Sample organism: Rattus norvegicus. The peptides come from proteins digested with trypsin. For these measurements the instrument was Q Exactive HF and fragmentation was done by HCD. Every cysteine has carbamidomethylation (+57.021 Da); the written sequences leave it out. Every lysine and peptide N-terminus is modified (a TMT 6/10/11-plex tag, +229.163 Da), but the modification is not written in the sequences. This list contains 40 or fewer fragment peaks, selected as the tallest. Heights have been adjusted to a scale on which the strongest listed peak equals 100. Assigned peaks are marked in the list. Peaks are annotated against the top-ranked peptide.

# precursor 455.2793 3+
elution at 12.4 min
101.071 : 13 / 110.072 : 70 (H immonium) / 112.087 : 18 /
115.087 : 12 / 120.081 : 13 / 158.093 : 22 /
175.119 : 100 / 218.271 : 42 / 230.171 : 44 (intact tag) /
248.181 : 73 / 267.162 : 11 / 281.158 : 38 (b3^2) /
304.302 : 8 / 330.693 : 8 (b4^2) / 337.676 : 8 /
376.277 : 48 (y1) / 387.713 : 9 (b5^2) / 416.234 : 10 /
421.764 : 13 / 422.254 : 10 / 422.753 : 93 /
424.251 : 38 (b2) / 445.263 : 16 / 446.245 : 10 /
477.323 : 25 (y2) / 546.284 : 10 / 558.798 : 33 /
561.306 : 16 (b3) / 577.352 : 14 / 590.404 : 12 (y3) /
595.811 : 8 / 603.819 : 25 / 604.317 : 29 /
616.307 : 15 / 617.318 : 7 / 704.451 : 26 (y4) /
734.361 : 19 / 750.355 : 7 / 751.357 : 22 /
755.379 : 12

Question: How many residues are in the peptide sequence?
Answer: The peptide has 8 residues.

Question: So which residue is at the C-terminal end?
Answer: Lysine, written K.

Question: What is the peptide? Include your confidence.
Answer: GHHVNITK (near certain)

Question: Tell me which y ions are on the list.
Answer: y1, y2, y3 and y4.

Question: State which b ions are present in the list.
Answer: b2, b3, b4 and b5.